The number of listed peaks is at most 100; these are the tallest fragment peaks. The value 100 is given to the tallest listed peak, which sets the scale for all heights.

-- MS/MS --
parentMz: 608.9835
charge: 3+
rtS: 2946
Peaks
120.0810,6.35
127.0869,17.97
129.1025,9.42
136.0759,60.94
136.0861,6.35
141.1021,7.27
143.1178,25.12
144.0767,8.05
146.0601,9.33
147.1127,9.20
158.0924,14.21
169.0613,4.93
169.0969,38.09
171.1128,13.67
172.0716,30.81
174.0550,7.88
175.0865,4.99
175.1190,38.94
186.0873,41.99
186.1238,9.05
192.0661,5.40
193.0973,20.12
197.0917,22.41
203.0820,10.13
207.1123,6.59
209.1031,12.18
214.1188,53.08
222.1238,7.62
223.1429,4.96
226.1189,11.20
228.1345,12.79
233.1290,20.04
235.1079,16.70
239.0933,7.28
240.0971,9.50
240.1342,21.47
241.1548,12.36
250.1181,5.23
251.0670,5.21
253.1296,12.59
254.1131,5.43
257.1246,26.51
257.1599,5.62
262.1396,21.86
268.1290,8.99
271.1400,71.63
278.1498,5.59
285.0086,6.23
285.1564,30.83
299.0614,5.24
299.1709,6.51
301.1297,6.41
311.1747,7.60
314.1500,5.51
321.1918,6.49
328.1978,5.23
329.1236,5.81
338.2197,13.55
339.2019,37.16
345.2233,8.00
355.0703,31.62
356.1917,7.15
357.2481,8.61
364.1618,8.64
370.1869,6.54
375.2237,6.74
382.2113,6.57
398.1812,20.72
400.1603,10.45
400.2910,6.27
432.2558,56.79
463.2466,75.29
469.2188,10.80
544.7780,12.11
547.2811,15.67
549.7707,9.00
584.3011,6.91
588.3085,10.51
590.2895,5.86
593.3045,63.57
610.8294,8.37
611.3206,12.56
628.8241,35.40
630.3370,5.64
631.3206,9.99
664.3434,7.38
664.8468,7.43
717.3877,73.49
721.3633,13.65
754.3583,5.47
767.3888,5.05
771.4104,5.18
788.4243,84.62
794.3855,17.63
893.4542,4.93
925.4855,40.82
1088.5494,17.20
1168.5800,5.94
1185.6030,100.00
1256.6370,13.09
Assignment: VNGINAAPYHAGLDSAVR, 99%
Mods: none; Calculated monoisotopic mass: 1823.9278 Da; Mass error: +0.5 ppm; Share of listed intensity explained: 71%; Cleavages seen: 14 of 17; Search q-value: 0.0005; Protein's organism: Echinicola pacifica
Ion assignments: immonium Y = 136.0759 | int AP-CO = 141.1021 | int GI-CO = 143.1178 | int NG-CO = 144.0767 | y1-NH3 = 158.0924 | int AP = 169.0969 | int GI = 171.1128 | int NG = 172.0716 | y1 = 175.1190 | int NA = 186.0873 | a2 = 186.1238 | b2-NH3 = 197.0917 | int HA = 209.1031 | b2 = 214.1188 | int IN = 228.1345 | int AAP = 240.1342 | b3-H2O = 253.1296 | b3-NH3 = 254.1131 | int NAA = 257.1246 | y2-NH3 = 257.1599 | b3 = 271.1400 | int NGI = 285.1564 | int INA = 299.1709 | int YH = 301.1297 | y3-NH3 = 328.1978 | y3 = 345.2233 | int GINA = 356.1917 | int PYH = 398.1812 | y4 = 432.2558 | y9^2 = 463.2466 | int APYH = 469.2188 | y10^2 = 544.7780 | y5 = 547.2811 | y11-H2O^2 = 584.3011 | y11^2 = 593.3045 | y12^2 = 628.8241 | b13-NH3^2 = 631.3206 | y13^2 = 664.3434 | y13^2+i = 664.8468 | y7 = 717.3877 | y14^2 = 721.3633 | y8 = 788.4243 | y9 = 925.4855 | y10 = 1088.5494 | y11-NH3 = 1168.5800 | y11 = 1185.6030 | y12 = 1256.6370

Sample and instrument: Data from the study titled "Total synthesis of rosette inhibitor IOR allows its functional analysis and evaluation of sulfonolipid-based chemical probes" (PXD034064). The protease here was trypsin.